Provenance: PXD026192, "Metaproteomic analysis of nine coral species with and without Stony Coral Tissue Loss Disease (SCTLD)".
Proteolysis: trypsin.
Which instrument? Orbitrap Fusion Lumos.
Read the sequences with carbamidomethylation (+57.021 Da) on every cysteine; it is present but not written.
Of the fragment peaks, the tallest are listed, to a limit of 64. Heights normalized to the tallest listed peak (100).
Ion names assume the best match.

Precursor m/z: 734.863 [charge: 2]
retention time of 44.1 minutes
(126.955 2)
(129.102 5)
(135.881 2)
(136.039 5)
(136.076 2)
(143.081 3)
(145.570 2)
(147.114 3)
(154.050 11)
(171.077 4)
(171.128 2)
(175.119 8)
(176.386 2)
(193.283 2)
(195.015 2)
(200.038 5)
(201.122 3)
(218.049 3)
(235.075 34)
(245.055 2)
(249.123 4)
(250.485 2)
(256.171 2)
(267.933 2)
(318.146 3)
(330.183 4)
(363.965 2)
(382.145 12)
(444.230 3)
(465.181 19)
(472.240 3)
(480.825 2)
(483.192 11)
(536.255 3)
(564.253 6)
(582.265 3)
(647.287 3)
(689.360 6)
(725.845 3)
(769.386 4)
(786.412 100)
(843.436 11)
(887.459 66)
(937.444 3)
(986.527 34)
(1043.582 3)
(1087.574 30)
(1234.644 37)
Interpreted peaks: 136.08 immonium Y | 175.12 y1 | 201.12 internal TV | 382.15 b3 | 444.23 y8 2+ | 465.18 b4-H2O | 483.19 b4 | 564.25 b5-H2O | 582.27 b5 | 689.36 y6 | 769.39 y7-NH3 | 786.41 y7 | 887.46 y8 | 986.53 y9 | 1087.57 y10
Proposed peptides:
1. SMYTVTPGSEQIR, 0.99
Modified residues: none; Explained intensity: 64%; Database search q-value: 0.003; Precursor neutral mass: 1467.711 Da; Order not fixed by the main ion series: S1-Y3, G8-I12